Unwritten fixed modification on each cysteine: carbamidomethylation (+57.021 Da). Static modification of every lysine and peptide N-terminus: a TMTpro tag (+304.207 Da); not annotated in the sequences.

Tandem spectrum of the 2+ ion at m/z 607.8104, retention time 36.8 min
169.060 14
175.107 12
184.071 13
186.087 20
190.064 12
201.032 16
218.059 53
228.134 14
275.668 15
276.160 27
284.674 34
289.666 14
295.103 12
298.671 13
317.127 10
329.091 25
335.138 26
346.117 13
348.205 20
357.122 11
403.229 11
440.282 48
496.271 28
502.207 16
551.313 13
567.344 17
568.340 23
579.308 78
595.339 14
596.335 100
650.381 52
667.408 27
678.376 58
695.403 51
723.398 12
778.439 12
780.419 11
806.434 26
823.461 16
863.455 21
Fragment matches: y2 = 175.107, y3 = 335.138, b2 = 596.335, b3 = 695.403, b4 = 823.461, y3-H2O = 317.127, b2-NH3 = 579.308, b3-NH3 = 678.376, b4-NH3 = 806.434, b5-NH3 = 863.455, a2 = 568.340, a3 = 667.408, int. QG = 186.087, int. GC-CO = 190.064, int. GC = 218.059, int. VQ = 228.134, int. QGC = 346.117
Peptide candidates:
1. QYVQGCGV (confident, 99%)
Error: -1.9 ppm | Protein: Lysozyme C (LYZ, P61626) | Location: 141-148 | Order not shown by the fragments: Q1-Y2, G7-V8

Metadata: Material from Homo sapiens was analysed. Peptides were generated by digestion with trypsin. Instrument: Orbitrap Exploris 480, HCD.